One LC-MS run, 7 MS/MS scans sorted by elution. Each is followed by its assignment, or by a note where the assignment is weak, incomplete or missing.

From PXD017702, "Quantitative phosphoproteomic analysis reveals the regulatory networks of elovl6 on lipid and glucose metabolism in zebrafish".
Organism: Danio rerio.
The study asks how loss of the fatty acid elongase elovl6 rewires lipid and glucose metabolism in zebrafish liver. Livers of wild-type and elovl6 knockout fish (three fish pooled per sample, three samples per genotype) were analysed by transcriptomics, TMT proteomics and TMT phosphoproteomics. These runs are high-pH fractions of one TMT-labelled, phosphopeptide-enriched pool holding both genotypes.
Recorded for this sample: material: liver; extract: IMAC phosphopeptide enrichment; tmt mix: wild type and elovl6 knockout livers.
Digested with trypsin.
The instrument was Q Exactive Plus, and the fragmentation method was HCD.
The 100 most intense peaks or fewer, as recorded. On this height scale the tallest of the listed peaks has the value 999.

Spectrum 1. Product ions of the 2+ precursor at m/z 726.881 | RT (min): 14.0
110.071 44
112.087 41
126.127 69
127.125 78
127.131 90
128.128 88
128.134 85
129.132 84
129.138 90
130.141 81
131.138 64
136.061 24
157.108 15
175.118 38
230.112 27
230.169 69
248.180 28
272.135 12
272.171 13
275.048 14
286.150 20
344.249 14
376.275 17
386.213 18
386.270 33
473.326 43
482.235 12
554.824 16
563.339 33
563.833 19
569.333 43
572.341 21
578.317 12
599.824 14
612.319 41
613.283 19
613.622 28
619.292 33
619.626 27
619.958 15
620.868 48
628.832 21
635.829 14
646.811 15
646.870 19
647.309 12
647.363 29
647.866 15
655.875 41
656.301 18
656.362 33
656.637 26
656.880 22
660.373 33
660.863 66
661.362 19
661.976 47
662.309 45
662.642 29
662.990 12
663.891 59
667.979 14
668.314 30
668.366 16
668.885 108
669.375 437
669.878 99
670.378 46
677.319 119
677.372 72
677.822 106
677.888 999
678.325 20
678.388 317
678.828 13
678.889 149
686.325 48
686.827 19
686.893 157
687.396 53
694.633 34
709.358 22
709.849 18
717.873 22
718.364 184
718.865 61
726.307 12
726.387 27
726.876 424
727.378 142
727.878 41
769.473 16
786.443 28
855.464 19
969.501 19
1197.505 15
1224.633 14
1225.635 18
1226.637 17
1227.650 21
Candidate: [+229.1629]-RNS[+79.9663]TTVVRPN
Confidence: 0.70
Peak labels:
ion	m/z
p-H3PO4²⁺	677.888
p²⁺	726.876
p-H3PO4²⁺ M+1	678.388
p-NH3²⁺	718.364
p-H3PO4²⁺ M+2	678.889
p²⁺ M+1	727.378
reporter	127.131
reporter	129.138
reporter	128.128
reporter	128.134
reporter	129.132
reporter	130.141
reporter	127.125
reporter	126.127
intact tag	230.169
reporter	131.138
p-NH3²⁺ M+1	718.865
b3-H3PO4	569.333
p²⁺ M+2	727.878
R-NH3 immonium	112.087
b8²⁺	612.319
b8-H3PO4²⁺	563.339
b1	386.270
y7	786.443
y2	230.112
p-H2O²⁺	717.873
y9-H3PO4	969.501
y8-H3PO4	855.464
y3	386.213
y6-NH3	668.366

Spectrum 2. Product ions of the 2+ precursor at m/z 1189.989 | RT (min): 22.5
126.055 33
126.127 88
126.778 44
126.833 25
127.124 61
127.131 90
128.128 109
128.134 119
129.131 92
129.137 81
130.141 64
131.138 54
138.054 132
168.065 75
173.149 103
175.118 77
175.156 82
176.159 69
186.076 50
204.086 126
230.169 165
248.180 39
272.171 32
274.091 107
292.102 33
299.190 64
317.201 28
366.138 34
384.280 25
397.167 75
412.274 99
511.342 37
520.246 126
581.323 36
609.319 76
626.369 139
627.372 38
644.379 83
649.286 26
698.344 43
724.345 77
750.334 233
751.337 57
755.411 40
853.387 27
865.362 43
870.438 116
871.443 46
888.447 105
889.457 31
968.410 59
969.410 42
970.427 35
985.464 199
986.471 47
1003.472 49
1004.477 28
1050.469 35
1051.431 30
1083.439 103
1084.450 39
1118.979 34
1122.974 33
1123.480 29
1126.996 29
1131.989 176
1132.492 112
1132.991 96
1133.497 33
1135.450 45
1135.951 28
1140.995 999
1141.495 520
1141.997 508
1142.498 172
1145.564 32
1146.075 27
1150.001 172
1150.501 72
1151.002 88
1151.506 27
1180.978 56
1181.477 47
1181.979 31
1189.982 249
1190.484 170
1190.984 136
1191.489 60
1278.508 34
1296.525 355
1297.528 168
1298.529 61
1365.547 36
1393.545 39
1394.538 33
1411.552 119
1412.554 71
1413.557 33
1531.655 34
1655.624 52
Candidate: [+229.1629]-S[+79.9663]LVDEDN[+0.9840]GSTGEDTEGSGSGR
Confidence: 0.90
Monoisotopic mass: 2377.9598 Da
Intensity explained: 73%
Peak labels:
ion	m/z
p-H3PO4²⁺	1140.995
p-H3PO4²⁺ M+1	1141.495
p-H3PO4²⁺ M+2	1141.997
y14	1296.525
p²⁺	1189.982
y8	750.334
b7-H3PO4	985.464
p-H3PO4²⁺ M+3	1142.498
p²⁺ M+1	1190.484
y14 M+1	1297.528
intact tag	230.169
b4-H3PO4	626.369
p²⁺ M+2	1190.984
y6	520.246
reporter	128.134
y15	1411.552
b6-H3PO4	870.438
reporter	128.128
b7	1083.439
b2-H3PO4	412.274
reporter	129.131
reporter	127.131
reporter	126.127
reporter	129.137
y1	175.118
b4	724.345
b3	609.319
b1	397.167
y15 M+1	1412.554
reporter	130.141
reporter	127.124
y14 M+2	1298.529
p²⁺ M+3	1191.489
b6	968.410
y8 M+1	751.337
p-H2O²⁺	1180.978
reporter	131.138
y17	1655.624
b7-H3PO4 M+1	986.471
p-H2O²⁺ M+1	1181.477
b6-H3PO4 M+1	871.443
y12-NH3	1135.450
y9	865.362
b6 M+1	969.410
b5-H3PO4	755.411
b7 M+1	1084.450
y15-H2O	1393.545
b4-H3PO4 M+1	627.372
b3-H3PO4	511.342
a3	581.323
b13-H3PO4	1531.655
y14-H2O	1278.508
y15-H2O M+1	1394.538
y15 M+2	1413.557
p-H2O²⁺ M+2	1181.979
y11	1051.431
b5	853.387
y7	649.286

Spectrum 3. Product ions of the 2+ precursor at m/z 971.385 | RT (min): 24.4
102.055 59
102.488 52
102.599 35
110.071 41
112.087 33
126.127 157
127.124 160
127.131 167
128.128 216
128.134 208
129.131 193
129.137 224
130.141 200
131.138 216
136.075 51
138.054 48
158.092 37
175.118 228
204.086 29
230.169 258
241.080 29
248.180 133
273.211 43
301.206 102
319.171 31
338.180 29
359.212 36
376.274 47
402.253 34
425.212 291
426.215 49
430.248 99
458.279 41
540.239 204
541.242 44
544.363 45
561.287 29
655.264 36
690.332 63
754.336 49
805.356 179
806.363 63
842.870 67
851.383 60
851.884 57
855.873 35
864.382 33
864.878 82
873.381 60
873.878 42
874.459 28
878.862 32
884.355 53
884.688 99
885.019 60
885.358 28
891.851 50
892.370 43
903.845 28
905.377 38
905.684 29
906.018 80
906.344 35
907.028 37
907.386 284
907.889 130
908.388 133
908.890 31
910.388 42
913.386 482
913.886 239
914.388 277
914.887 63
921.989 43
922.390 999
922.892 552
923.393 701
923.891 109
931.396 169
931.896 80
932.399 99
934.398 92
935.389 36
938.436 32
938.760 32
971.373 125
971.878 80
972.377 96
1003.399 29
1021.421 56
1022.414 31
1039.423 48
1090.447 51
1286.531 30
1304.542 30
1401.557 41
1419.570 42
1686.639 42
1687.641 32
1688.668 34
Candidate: [+229.1629]-AEMEDESS[+79.9663]VDDSYR
Confidence: 0.90
Lower-ranked matches: [+229.1629]-AEMEDES[+79.9663]SVDDSYR (0.10)
Same sequence; the site is what is uncertain.
Monoisotopic mass: 1940.7550 Da
Intensity explained: 60%
Peak labels under the best match:
ion	m/z
p-H3PO4²⁺	922.390
p-H3PO4²⁺ M+2	923.393
p-H3PO4²⁺ M+1	922.892
y3	425.212
intact tag	230.169
y1	175.118
reporter	129.137
reporter	131.138
reporter	128.128
reporter	128.134
y4	540.239
reporter	130.141
reporter	129.131
b5	805.356
reporter	127.131
reporter	127.124
reporter	126.127
p-H3PO4²⁺ M+3	923.891
b1	301.206
b2	430.248
b6	934.398
b4	690.332
b5 M+1	806.363
E immonium	102.055
b7	1021.421
b8-H3PO4	1090.447
Y immonium	136.075
y3 M+1	426.215
y6	754.336
y9-H3PO4	1039.423
y4 M+1	541.242
a1	273.211
y8-H3PO4	910.388
b11-H3PO4	1419.570
y1-NH3	158.092
y5	655.264
a2	402.253
R-NH3 immonium	112.087
b10-H3PO4	1304.542
b3	561.287
y2	338.180

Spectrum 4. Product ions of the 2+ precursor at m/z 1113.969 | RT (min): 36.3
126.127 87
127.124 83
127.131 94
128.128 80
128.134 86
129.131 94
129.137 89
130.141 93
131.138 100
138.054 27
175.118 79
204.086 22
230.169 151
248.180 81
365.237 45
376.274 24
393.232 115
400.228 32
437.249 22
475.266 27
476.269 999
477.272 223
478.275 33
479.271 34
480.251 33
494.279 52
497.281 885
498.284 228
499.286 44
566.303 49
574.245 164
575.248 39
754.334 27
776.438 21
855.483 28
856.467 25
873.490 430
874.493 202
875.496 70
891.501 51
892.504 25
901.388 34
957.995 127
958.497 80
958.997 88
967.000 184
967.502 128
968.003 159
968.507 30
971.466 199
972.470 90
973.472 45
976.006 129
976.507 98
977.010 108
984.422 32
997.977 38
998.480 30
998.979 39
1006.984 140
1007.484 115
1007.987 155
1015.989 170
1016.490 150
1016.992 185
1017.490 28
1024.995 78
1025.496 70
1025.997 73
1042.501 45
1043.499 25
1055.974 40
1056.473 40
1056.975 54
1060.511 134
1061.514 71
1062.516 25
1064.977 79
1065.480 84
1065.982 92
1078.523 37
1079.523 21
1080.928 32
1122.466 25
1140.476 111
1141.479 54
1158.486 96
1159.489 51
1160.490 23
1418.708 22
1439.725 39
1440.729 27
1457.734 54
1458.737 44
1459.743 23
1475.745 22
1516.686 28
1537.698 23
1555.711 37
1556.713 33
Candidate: [+229.1629]-YT[+79.9663]PTETSS[+79.9663]PPLS[+79.9663]PPQR
Confidence: 0.99
Monoisotopic mass: 2225.9251 Da
Intensity explained: 60%
Peak labels:
ion	m/z
b2-H3PO4	476.269
y4	497.281
y8-H3PO4	873.490
y4 M+1	498.284
b2-H3PO4 M+1	477.272
y8-H3PO4 M+1	874.493
y8	971.466
b2	574.245
intact tag	230.169
b1	393.232
reporter	131.138
b8-H3PO4	1158.486
reporter	127.131
reporter	129.131
reporter	130.141
p-H3PO4²⁺ M+2	1065.982
y8 M+1	972.470
reporter	129.137
reporter	126.127
reporter	128.134
p-H3PO4²⁺ M+1	1065.480
reporter	127.124
reporter	128.128
y1	175.118
p-H3PO4²⁺	1064.977
y8-H3PO4 M+2	875.496
b8-H3PO4 M+1	1159.489
y5-H3PO4	566.303
a1	365.237
y8 M+2	973.472
y4 M+2	499.286
b2 M+1	575.248
y14-H3PO4	1555.711
b5	901.388
y4-H2O	479.271
y14-H3PO4 M+1	1556.713
y4-NH3	480.251
b2-H3PO4 M+2	478.275
y3	400.228
b6-H2O	984.422
b4-H2O	754.334
b8-H3PO4 M+2	1160.490
y8-H3PO4²⁺	437.249
y7-H3PO4	776.438

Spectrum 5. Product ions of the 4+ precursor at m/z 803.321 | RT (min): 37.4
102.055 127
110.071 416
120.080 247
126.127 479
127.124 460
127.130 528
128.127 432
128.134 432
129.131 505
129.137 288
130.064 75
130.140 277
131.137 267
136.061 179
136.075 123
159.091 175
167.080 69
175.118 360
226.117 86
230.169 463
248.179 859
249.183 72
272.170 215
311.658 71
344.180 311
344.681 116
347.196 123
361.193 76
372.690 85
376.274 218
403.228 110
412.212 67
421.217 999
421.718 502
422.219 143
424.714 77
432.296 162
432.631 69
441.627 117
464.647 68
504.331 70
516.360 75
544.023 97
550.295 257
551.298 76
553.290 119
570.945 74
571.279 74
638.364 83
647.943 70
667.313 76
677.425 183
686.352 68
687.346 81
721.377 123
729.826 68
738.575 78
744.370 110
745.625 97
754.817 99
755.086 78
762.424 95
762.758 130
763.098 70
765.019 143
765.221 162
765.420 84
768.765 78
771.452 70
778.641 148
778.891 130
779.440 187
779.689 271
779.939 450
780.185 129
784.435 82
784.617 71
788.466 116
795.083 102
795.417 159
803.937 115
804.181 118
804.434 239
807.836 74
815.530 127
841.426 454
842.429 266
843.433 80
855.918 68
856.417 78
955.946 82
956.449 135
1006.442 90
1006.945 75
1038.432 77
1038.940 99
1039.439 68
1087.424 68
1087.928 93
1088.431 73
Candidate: [+229.1629]-AHDS[+79.9663]VPDRS[+79.9663]DNEM[+15.9949]S[+79.9663]DLDPGHFLDR
Confidence: 0.98
Monoisotopic mass: 3209.2403 Da
Intensity explained: 54%
Peak labels:
ion	m/z
y7²⁺	421.217
reporter	127.130
reporter	129.131
y7²⁺ M+1	421.718
reporter	126.127
intact tag	230.169
reporter	127.124
y7	841.426
reporter	128.134
reporter	128.127
H immonium	110.071
y1	175.118
y5²⁺	344.180
reporter	129.137
reporter	130.140
reporter	131.137
y7 M+1	842.429
y4	550.295
F immonium	120.080
y7²⁺ M+2	422.219
y8	956.449
E immonium	102.055
b5-H3PO4	721.377
b3	553.290
y5²⁺ M+1	344.681
y3	403.228
y6	744.370
y6²⁺	372.690
y5	687.346
y7 M+2	843.433
int PGHFLD	667.313
y4 M+1	551.298
b5-H3PO4²⁺	361.193
b12-H3PO4²⁺	807.836
b4-H3PO4²⁺	311.658
y7-H2O²⁺	412.212

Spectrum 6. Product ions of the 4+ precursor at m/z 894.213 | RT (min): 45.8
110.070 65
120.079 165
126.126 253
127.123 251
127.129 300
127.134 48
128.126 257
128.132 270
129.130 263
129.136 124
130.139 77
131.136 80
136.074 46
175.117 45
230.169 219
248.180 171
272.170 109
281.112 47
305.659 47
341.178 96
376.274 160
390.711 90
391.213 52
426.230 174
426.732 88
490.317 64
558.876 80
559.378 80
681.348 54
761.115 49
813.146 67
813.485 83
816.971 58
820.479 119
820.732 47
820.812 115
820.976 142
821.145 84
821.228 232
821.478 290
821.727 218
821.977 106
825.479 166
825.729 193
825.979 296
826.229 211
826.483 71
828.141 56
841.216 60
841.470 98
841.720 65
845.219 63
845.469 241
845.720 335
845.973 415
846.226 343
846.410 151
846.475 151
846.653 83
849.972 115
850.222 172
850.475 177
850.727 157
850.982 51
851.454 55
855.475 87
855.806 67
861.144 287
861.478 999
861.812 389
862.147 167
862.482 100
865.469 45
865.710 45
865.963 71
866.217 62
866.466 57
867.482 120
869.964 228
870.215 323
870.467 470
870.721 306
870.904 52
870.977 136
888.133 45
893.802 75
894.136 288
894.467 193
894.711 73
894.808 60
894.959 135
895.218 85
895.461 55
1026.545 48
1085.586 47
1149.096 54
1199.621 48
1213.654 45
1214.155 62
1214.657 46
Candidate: [+229.1629]-HDQAVALLTGTS[+79.9663]PTITLVVDREQSSVGGASPR isolated at M+2
Confidence: 0.20
Lower-ranked matches: [+229.1629]-HDQAVALLTGTSPTITLVVDREQSSVGGAS[+79.9663]PR isolated at M+2 (0.10); [+229.1629]-HDQAVALLT[+79.9663]GTSPTITLVVDREQSSVGGASPR isolated at M+2 (0.10)
Same sequence; the site is what is uncertain.
Peak labels under the best match:
ion	m/z
reporter	127.129
reporter	128.132
reporter	129.130
reporter	128.126
reporter	126.126
reporter	127.123
intact tag	230.169
b6²⁺	426.230
reporter	129.136
y2	272.170
b4²⁺	341.178
b5²⁺	390.711
b6²⁺ M+1	426.732
reporter	131.136
reporter	130.139
H immonium	110.070
b6	851.454
b4	681.348
b5²⁺ M+1	391.213
reporter	127.134
b3²⁺	305.659
y1	175.117

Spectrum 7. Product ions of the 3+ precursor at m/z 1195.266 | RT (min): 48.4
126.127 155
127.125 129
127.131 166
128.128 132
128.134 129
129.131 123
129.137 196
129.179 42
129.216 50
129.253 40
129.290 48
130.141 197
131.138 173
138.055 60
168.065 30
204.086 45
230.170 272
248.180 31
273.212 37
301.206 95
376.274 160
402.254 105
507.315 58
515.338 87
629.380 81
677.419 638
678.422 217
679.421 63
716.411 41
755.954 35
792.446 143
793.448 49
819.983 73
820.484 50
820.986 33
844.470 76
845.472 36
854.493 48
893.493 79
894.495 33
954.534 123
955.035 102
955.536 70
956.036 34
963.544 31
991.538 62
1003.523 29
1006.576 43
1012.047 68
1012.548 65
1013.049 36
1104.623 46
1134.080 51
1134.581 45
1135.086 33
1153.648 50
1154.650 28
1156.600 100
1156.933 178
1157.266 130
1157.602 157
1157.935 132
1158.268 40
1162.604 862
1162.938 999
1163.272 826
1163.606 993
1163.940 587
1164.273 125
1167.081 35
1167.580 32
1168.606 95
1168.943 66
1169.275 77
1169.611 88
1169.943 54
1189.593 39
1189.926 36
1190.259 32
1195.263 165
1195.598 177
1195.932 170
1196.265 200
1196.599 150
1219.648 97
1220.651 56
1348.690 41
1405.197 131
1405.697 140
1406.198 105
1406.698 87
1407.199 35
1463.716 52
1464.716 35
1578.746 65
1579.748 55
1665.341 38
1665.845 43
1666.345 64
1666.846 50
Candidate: [+229.1629]-ATINSQFLDEDDAESQK[+229.1629]FLT[+79.9663]N[+0.9840]GLMK[+229.1629]
Confidence: 0.90
Monoisotopic mass: 3582.7773 Da
Intensity explained: 76%
Peak labels:
ion	m/z
p-H3PO4³⁺ M+1	1162.938
p-H3PO4³⁺ M+3	1163.606
p-H3PO4³⁺	1162.604
p-H3PO4³⁺ M+2	1163.272
y4	677.419
intact tag	230.170
y4 M+1	678.422
p³⁺ M+3	1196.265
reporter	130.141
reporter	129.137
p³⁺ M+1	1195.598
reporter	131.138
p³⁺ M+2	1195.932
reporter	127.131
p³⁺	1195.263
y1	376.274
reporter	126.127
y5	792.446
b21-H3PO4²⁺ M+1	1405.697
reporter	128.128
b21-H3PO4²⁺	1405.197
reporter	128.134
reporter	127.125
reporter	129.131
y13-H3PO4²⁺	954.534
b21-H3PO4²⁺ M+2	1406.198
b2	402.254
y13-H3PO4²⁺ M+1	955.035
b9	1219.648
b1	301.206
b21-H3PO4²⁺ M+3	1406.698
b3	515.338
b4	629.380
b6	844.470
y13-H3PO4²⁺ M+2	955.536
y14-H3PO4²⁺	1012.047
y14-H3PO4²⁺ M+1	1012.548
b12	1578.746
y4 M+2	679.421
b7	991.538
y2	507.315
b9 M+1	1220.651
b12 M+1	1579.748
b11	1463.716
y16-H3PO4²⁺	1134.080
y5 M+1	793.448
y11-H3PO4²⁺	854.493
b8	1104.623
y16-H3PO4²⁺ M+1	1134.581
b5	716.411
a1	273.212
b6 M+1	845.472
y14-H3PO4²⁺ M+2	1013.049
b11 M+1	1464.716
b17-H2O²⁺	1167.081
y13-H3PO4²⁺ M+3	956.036
y16-H3PO4²⁺ M+2	1135.086
b17-H2O²⁺ M+1	1167.580
a7	963.544
y13²⁺	1003.523